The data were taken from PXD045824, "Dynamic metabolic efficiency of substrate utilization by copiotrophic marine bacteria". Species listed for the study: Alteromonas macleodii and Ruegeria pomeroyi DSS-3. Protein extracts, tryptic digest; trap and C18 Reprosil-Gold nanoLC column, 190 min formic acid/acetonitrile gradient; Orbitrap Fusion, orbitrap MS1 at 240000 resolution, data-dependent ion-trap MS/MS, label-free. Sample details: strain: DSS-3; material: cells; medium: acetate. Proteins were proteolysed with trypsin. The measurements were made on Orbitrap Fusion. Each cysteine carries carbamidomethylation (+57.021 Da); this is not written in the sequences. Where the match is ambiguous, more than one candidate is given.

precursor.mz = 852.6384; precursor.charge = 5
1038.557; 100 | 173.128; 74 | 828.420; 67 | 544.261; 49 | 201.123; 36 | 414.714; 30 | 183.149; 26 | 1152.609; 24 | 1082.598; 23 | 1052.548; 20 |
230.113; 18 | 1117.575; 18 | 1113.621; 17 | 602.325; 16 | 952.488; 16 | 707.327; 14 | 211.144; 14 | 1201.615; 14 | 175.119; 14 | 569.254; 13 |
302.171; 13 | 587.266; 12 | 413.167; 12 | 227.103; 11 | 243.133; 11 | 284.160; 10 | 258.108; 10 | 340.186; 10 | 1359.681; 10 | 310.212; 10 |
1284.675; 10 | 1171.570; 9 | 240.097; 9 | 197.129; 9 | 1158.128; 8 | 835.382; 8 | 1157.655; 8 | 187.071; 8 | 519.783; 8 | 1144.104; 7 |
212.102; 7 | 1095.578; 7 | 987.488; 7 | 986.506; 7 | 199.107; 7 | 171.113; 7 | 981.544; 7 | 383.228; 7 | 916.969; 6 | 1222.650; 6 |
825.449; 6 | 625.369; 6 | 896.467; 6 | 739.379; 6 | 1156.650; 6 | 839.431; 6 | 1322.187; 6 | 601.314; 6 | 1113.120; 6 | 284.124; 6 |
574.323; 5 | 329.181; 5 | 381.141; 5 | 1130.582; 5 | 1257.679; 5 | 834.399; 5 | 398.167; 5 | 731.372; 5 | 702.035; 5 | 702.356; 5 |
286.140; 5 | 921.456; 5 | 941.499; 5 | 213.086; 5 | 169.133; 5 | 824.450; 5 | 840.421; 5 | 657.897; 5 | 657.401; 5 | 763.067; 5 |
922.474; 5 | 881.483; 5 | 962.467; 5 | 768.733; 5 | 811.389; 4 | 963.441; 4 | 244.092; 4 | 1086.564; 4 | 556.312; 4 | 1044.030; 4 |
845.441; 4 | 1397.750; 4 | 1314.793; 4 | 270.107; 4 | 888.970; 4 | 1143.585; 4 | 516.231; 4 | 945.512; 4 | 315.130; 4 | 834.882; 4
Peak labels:
y1 175.119
y5 602.325
y6 731.372
y7 828.420
y7^2 414.714
y8 941.499
y9 1038.557
y9^2 519.783
y10 1201.615
y10^2 601.314
y12 1359.681
b2 201.123
b3 302.171
b16^2 839.431
b17^2 888.970
b18^2 945.512
b21^2 1095.578
b22^2 1152.609
b22^3 768.733
b24^2 1257.679
b25^2 1322.187
b28^3 986.506
y7-NH3 811.389
y16-NH3^2 921.456
b3-H2O 284.160
b4-H2O 383.228
b22-NH3^2 1144.104
a2 173.128
internal-VA 171.113
internal-PL-CO 183.149
internal-GE 187.071
internal-TP 199.107
internal-PL 211.144
internal-NP 212.102
internal-PE 227.103
internal-TQ 230.113
internal-EQ-H2O 240.097
internal-IE 243.133
internal-EN 244.092
internal-EQ 258.108
internal-QEG 315.130
internal-TVAG 329.181
internal-PIE 340.186
Suggested sequence: TVTVAGENRPLGTPFHVLATQNPIEQEGTYPLPEAQLDR [90%]
Mods: none | Elemental formula: C188H296N52O61 | Mass error: -2.4 ppm | Intensity explained: 59% | Protein's organism: Ruegeria pomeroyi | Measured neutral mass: 4258.156 Da | Order taken from the database: T1-V2, V4-H16, A19-Q21, P23-I24, Q26-E27, A35-D38